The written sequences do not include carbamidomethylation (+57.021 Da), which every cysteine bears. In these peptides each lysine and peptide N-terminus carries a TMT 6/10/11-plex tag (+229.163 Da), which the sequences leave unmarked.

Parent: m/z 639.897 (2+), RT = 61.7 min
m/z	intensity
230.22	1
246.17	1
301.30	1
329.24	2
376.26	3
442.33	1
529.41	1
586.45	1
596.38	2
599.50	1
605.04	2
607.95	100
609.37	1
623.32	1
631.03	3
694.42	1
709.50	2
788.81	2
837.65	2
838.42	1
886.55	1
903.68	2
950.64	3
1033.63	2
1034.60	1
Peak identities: 376.26 (y1); 631.03 (precursor-H2O^2+); 950.64 (y6)
Rank 1: VLSNM[Oxidation]IK - high, 90%
Mods: oxidation on M5
Formula: C51[13C]8H105N11[15N]2O15S
Calculated monoisotopic mass: 1277.7783 Da
Bond coverage: 2 of 6
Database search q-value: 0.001
Source protein: Ribosome biogenesis protein NSA2 homolog (NSA2, O95478)
Protein positions: 101-107
Taxon: Homo sapiens

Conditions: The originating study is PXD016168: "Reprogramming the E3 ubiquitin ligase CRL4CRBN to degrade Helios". Organism: Homo sapiens. Recorded for this sample: run type: fraction series; strain: Jurkat; material: cells; health: T-cell acute lymphoblastic leukemia cell line; time: 4 hours; tmt channels: vehicle (DMSO) x3, ALV1 1 µM, ALV2 1 µM; fraction: 23. Peptides were produced with trypsin as the protease. Fragment spectra were generated by CID and measured on Orbitrap Fusion Lumos. Fragment masses are of low resolution, good to about 0.5 m/z.